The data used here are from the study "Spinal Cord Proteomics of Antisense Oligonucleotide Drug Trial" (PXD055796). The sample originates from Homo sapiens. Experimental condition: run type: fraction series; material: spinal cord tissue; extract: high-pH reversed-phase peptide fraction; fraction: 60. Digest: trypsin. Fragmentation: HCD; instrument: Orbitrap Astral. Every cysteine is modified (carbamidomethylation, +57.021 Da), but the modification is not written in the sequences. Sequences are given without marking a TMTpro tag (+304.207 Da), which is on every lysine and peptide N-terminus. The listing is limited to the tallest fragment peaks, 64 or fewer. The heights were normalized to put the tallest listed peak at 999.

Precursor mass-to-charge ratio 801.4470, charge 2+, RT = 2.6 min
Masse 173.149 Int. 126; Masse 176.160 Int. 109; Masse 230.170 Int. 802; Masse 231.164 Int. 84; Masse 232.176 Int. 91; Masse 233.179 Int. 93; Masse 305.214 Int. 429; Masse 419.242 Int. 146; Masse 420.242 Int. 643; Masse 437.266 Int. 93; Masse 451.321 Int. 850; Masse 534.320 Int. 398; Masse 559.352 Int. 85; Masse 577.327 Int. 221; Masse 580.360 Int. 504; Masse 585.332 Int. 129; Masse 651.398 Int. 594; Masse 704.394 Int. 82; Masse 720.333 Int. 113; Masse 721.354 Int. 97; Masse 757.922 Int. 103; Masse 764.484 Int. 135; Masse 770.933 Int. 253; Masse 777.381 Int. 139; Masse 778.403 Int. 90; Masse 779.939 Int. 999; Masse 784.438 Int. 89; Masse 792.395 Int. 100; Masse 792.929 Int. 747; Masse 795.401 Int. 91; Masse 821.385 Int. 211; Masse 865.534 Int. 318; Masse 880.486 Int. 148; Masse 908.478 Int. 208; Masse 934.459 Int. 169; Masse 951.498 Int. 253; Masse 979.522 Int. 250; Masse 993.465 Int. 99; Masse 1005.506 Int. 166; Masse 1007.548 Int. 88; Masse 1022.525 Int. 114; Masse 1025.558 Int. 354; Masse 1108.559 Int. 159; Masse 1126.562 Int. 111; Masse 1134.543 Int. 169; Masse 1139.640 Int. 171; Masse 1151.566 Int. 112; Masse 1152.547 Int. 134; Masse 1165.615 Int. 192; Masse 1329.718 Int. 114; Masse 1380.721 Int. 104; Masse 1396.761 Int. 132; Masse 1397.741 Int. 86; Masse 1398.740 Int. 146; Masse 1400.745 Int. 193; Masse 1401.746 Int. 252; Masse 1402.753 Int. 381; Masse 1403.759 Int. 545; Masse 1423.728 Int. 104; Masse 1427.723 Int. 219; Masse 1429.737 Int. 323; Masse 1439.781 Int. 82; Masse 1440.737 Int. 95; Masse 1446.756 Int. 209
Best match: DR(cit)CTLAEK [0.90]
Modifications: citrullination on R2; Elemental formula: C55[13C]14H118N14[15N]4O22S; Matched intensity: 43%; Cleavages seen: 7 of 7; Protein: Cofilin-1 (CFL1, P23528); Location: 145-152; Taxon: Homo sapiens; Neutral mass: 1600.879 Da; Order taken from the database: none
Fragment ions: 305.21 -> cleaved tag | 420.24 -> b1 | 451.32 -> y1 | 577.33 -> b2 | 580.36 -> y2 | 651.40 -> y3 | 720.33 -> b3-NH3 | 764.48 -> y4 | 792.93 -> p-NH3++ | 821.39 -> b4-NH3 | 865.53 -> y5 | 934.46 -> b5-NH3 | 951.50 -> b5 | 1005.51 -> b6-NH3 | 1007.55 -> y6-H2O | 1022.53 -> b6 | 1025.56 -> y6 | 1134.54 -> b7-NH3 | 1151.57 -> b7 | 1165.62 -> y7-NH3